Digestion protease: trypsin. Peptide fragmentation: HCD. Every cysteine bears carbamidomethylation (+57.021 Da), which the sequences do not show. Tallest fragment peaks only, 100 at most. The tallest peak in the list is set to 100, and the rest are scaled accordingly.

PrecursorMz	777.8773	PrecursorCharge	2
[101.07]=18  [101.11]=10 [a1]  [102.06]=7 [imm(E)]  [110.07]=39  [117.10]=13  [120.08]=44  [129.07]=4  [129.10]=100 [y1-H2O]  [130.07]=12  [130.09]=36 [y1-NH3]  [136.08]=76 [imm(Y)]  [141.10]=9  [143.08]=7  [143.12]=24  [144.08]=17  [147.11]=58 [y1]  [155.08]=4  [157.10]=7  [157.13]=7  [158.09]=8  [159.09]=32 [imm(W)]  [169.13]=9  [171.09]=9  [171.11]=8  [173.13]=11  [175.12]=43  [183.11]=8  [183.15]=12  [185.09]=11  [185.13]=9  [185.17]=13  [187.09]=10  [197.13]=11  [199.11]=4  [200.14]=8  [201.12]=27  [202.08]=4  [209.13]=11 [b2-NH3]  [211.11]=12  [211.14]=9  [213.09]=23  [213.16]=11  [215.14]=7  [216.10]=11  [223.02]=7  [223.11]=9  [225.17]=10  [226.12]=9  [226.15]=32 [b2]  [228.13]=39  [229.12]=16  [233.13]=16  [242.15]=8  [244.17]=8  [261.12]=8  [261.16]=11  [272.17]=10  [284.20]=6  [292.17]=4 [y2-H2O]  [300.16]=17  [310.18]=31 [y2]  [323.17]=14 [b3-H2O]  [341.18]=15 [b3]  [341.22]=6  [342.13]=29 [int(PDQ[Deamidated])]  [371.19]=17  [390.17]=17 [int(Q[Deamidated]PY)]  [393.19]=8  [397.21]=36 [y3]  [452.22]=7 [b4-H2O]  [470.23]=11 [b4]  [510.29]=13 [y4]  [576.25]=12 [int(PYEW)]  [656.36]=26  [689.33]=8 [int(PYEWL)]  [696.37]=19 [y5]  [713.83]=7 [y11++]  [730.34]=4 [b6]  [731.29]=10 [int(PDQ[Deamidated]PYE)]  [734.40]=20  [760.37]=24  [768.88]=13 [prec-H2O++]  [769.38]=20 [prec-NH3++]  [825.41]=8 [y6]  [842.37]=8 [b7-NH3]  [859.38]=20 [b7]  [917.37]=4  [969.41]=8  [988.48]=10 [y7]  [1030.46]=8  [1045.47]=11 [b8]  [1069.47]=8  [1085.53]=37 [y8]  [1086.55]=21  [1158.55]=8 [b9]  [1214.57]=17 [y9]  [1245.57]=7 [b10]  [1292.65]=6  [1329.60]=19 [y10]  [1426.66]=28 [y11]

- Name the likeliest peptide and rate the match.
  KPDQ[Deamidated]PYEWLSYK
Match confidence: 0.99

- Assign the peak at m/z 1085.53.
  m/z 1085.53 represents y8, namely the last 8 residues (PYEWLSYK), charge 1+.